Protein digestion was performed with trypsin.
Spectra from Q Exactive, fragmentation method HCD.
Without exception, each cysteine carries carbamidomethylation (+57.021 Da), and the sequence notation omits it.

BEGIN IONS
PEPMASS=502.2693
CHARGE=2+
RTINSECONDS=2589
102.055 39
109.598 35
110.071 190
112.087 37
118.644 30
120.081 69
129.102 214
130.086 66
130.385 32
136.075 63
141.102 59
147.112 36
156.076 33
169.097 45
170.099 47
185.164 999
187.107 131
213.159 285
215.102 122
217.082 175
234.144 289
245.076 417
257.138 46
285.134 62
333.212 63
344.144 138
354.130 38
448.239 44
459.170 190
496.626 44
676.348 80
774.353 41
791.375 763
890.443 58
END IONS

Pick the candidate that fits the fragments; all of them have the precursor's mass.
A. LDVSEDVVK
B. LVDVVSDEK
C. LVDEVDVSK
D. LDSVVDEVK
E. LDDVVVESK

LVDEVDVSK (C).

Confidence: 99%
Peak assignments: {"147.112": "y1", "234.144": "y2", "333.212": "y3", "448.239": "y4", "676.348": "y6", "791.375": "y7", "890.443": "y8", "213.159": "b2", "129.102": "y1-H2O", "130.086": "y1-NH3", "774.353": "y7-NH3", "185.164": "a2", "169.097": "VS-H2O internal", "187.107": "VS internal", "215.102": "VD internal", "217.082": "DE-CO internal", "245.076": "DE internal", "344.144": "VDE internal", "459.170": "DEVD internal", "102.055": "imm. E"}